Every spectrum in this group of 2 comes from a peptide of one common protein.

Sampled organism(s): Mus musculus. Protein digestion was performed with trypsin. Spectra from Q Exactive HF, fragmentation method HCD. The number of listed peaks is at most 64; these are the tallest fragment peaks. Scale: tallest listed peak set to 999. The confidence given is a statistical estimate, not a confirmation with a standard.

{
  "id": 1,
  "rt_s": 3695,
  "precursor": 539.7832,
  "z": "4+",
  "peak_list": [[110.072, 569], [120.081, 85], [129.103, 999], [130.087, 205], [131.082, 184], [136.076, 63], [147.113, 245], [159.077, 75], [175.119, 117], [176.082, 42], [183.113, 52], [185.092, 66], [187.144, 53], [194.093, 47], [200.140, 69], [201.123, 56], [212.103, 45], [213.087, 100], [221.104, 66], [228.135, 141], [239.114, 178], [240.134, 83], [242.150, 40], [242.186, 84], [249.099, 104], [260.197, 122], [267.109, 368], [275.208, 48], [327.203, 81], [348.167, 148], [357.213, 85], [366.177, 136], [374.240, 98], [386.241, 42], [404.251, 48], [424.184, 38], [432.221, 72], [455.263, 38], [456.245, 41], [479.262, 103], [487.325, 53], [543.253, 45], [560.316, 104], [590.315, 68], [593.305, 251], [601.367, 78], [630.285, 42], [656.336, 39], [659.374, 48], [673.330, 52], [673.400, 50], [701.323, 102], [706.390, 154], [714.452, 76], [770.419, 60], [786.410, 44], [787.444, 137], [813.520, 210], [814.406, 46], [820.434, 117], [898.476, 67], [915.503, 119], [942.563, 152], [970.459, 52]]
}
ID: SAADREALQGEIQNLKQER
Conf.: 99%
Assigned peaks:
ion	m/z
a_2	131.082
b_2	159.077
y_1	175.119
b_3-H2O	212.103
y_3	432.221
y_4	560.316
b_6	630.285
a_7	673.330
y_5	673.400
b_7	701.323
y_6-NH3	770.419
a_8	786.410
y_6	787.444
b_8	814.406
y_7-NH3	898.476
y_7	915.503
Probable second peptide in the scan: HEVININLK [z=2] - y_1 147.113, y_2 260.197, b_2 267.109, b_3 366.177, y_3 374.240, b_4 479.262, y_4 487.325, b_5 593.305, y_5 601.367, b_6 706.390, y_6 714.452, y_7 813.520, b_7 820.434, y_8 942.563

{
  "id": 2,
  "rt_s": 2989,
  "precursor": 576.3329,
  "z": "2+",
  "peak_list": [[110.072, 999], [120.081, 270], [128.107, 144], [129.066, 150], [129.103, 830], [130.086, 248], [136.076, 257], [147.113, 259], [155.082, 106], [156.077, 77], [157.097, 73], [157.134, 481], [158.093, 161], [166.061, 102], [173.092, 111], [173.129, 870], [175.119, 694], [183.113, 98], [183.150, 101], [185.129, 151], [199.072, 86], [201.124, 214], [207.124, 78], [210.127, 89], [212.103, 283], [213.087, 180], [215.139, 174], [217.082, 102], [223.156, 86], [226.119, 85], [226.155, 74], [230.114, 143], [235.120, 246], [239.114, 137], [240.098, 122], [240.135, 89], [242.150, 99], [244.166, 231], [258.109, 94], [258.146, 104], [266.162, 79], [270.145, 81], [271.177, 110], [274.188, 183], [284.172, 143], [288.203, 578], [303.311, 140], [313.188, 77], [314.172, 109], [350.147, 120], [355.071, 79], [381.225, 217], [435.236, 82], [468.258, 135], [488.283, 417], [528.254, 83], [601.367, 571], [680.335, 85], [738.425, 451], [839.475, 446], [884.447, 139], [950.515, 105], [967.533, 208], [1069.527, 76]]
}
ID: ALQTHLAELR
Conf.: 99%
Assigned peaks:
ion	m/z
imm. H	110.072
a_2	157.134
y_1-NH3	158.093
y_1	175.119
b_2	185.129
int. QT-H2O	212.103
int. QT	230.114
int. TH	239.114
int. LQ	242.150
y_2-NH3	271.177
y_2	288.203
b_3	313.188
int. LAE	314.172
y_4	488.283
y_5	601.367
y_6	738.425
y_7	839.475
y_8-NH3	950.515
y_8	967.533

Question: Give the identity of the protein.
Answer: Ciliary rootlet coiled-coil protein 2 (Crocc2, F6XLV1).